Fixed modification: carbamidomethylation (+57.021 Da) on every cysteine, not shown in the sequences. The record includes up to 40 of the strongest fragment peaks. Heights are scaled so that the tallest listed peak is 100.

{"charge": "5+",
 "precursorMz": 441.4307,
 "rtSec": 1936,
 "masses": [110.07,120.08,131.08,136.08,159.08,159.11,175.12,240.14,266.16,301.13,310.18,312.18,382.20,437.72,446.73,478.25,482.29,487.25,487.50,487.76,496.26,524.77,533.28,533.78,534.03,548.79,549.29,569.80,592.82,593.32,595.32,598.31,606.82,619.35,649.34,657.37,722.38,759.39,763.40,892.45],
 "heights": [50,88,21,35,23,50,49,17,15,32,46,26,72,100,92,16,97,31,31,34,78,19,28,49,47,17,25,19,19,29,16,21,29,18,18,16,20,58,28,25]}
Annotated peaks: y(1)+ +R (175.12), y(2)+ +H (312.18), y(4)+ +GI (482.29), y(5)+ +H (619.35), y(5)++ (310.18), y(7)+ +GS (763.40), y(7)++ (382.20), y(8)+ +E (892.45), y(8)++ (446.73), y(9)++ +V (496.26), y(10)++ +F (569.80), y(14)++ (759.39), y(15)+++ +K (549.29), y(17)+++ +YH (649.34), b(2)+ +AS (159.08), b(10)++ (533.28), b(11)++ +F (606.82), y(8)-H2O++ (437.72), y(9)-H2O++ (487.25), b(3)-H2O+ (240.14), b(10)-NH3++ (524.77), b(11)-NH3++ (598.31), a(2)+ (131.08), internal HK (266.16), internal YH (301.13), imm(H) (110.07), imm(F) (120.08), imm(Y) (136.08), y(9)-H2O++ M+1 (487.76)
Likeliest peptide: ASVYHKPPNAFVEGSHGIHR, probability 99%
Modified residues: none | Molecular formula: C99H147N31O27 | Theoretical neutral mass: 2202.1083 Da | Precursor mass error: +4.0 ppm | Cleavages seen: 12 of 19 | Protein's organism: Homo sapiens | Precursor neutral mass: 2202.117 Da

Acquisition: Sample: Homo sapiens. These are HCD spectra.